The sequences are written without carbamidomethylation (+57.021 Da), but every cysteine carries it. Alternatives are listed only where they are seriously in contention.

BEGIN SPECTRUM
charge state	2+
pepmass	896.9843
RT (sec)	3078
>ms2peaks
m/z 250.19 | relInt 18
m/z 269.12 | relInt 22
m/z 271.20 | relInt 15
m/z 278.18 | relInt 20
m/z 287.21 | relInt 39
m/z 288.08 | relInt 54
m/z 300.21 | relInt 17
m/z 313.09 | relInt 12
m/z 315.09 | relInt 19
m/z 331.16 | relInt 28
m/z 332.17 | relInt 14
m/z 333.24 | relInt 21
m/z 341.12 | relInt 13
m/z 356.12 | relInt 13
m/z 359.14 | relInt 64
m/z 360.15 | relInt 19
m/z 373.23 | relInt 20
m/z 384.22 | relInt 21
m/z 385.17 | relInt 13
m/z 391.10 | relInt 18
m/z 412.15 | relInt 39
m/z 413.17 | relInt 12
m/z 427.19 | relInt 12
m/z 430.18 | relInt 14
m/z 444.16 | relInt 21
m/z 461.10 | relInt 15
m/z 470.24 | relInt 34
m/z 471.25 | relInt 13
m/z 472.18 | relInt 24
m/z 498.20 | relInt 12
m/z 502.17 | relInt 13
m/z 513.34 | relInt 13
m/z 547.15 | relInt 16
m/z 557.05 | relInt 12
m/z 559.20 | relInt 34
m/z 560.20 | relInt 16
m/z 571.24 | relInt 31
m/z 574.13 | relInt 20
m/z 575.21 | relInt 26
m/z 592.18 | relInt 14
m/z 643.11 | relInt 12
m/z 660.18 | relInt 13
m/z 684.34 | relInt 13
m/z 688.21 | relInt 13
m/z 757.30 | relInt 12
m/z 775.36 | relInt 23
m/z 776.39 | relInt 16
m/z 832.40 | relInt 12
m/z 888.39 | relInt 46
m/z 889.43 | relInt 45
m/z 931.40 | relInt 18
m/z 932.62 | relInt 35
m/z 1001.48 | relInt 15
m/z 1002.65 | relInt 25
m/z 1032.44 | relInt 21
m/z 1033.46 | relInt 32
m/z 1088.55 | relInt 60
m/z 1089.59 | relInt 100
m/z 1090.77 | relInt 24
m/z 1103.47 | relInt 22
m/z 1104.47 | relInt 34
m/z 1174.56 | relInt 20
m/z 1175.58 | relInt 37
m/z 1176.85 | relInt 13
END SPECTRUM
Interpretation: GTGVNYISLGFLTHSVK - 0.99
Modified residues: none
Formula: C82H129N21O24
Theoretical neutral mass: 1791.9519 Da
Matched intensity: 29%
Bonds covered: 9 of 16
Order not shown by the fragments: G1-V4, N5-Y6, G10-F11, S15-K17
Peak assignments:
a4 287.21
b4 315.09
y3 333.24
b5-NH3 412.15
b5-NH3 iso1 413.17
y4 470.24
y4 iso1 471.25
y5 571.24
b6-H2O 574.13
b6-NH3 575.21
b6 592.18
y6 684.34
b7-NH3 688.21
b8-NH3 775.36
y8 888.39
y9 1001.48
y10 1088.55

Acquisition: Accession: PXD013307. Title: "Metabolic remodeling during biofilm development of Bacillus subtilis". The material is from Bacillus subtilis subsp. subtilis NCIB 3610 = ATCC 6051 = DSM 10. Proteolysis: trypsin. The data were collected using HCD fragmentation. Fragment m/z values are accurate only to about 0.5.